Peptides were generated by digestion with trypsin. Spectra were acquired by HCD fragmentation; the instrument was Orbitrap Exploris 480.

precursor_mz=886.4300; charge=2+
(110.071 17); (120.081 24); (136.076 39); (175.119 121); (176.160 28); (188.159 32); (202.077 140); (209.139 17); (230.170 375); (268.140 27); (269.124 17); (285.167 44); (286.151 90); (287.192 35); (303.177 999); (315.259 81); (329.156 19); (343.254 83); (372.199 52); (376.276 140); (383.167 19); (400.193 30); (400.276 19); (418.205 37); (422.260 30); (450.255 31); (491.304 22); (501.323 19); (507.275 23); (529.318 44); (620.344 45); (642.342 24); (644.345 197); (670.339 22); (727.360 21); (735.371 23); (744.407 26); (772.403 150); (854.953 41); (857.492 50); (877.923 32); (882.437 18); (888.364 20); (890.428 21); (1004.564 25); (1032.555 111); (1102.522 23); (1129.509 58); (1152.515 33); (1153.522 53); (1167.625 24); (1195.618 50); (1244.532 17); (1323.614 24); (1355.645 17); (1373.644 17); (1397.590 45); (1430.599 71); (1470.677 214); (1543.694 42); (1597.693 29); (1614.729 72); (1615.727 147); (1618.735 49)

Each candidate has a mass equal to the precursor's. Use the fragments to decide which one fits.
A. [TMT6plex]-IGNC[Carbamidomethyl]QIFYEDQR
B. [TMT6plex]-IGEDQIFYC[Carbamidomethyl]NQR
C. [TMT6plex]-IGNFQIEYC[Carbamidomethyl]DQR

B: [TMT6plex]-IGEDQIFYC[Carbamidomethyl]NQR. Counting the matched b and y ions gives 5 for A, 10 for B and 5 for C.

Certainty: 0.90
Fragment matches: y2 303.177, intact tag 230.170, b4 644.345, b5 772.403, y1 175.119, b7 1032.555, y2-NH3 286.151, b1 343.254, a1 315.259, b8 1195.618, y2-H2O 285.167, b3 529.318, Y immonium 136.076, p-NH3^2 877.923, y3-NH3 400.193, a5 744.407, a7 1004.564, F immonium 120.081, a8 1167.625, b2 400.276, a3 501.323, b9 1355.645